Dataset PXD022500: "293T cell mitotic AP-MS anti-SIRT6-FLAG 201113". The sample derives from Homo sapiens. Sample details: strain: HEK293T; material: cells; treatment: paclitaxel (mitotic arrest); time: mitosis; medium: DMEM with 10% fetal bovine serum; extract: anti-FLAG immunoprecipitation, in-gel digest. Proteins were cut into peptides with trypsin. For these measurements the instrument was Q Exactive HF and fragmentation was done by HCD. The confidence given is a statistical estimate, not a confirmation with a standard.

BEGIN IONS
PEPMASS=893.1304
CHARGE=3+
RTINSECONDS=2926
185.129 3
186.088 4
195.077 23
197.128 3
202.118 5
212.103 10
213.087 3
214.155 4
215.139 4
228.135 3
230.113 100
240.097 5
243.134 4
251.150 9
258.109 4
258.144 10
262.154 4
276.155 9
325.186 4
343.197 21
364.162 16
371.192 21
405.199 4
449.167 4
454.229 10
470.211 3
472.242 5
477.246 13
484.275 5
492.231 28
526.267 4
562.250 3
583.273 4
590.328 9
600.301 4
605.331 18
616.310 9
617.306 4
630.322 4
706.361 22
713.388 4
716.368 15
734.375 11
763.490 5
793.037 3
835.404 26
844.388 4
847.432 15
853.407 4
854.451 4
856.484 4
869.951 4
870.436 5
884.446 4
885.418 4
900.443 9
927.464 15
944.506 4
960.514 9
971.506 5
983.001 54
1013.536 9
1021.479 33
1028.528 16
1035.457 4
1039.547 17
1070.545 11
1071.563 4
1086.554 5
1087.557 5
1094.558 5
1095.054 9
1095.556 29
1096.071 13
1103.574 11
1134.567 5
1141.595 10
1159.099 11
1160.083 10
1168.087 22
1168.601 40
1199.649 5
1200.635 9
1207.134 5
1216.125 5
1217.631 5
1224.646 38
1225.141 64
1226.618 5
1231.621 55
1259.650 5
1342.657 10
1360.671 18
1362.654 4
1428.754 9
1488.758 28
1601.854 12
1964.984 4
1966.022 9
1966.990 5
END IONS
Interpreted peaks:
  276.155 y2
  405.199 y3
  492.231 y4
  706.361 y6
  835.404 y7
  1021.479 y8
  1134.567 y9
  1231.621 y10
  616.310 y10++
  1360.671 y11
  1488.758 y12
  1601.854 y13
  869.951 y14++
  1964.984 y16
  983.001 y16++
  1039.547 y17++
  1103.574 y18++
  1168.087 y19++
  1224.646 y20++
  230.113 b2
  343.197 b3
  472.242 b4
  600.301 b5
  713.388 b6
  258.144 y2-H2O
  1342.657 y11-H2O
  1094.558 y18-H2O++
  1095.054 y18-NH3++
  1159.099 y19-H2O++
  1216.125 y20-NH3++
  212.103 b2-H2O
  213.087 b2-NH3
  325.186 b3-H2O
  454.229 b4-H2O
  583.273 b5-NH3
  1428.754 b12-H2O
  1028.528 b17-NH3++
  202.118 a2
  197.128 int TL-H2O
  215.139 int TL
  240.097 int EQ-H2O
  243.134 int LE
  251.150 int HI
  258.109 int EQ
  364.162 int PEH
  371.192 int QLE
  477.246 int LPEH
  484.275 int LEQL
  526.267 int EPIW
  1225.141 y20++ M+1
Putative peptide: TQLEQLPEHIKEPIWETLSEEK
Confidence: firm, 99%
Modified residues: none
Precursor mass error: +1.8 ppm
Share of listed intensity explained: 67%
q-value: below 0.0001
From protein: Small ribosomal subunit protein uS10m (MRPS10, P82664)
Protein's organism: Homo sapiens
Measured neutral mass: 2676.369 Da
Residues the ladder does not order: T1-Q2, P7-E8, T17-L18, E21-K22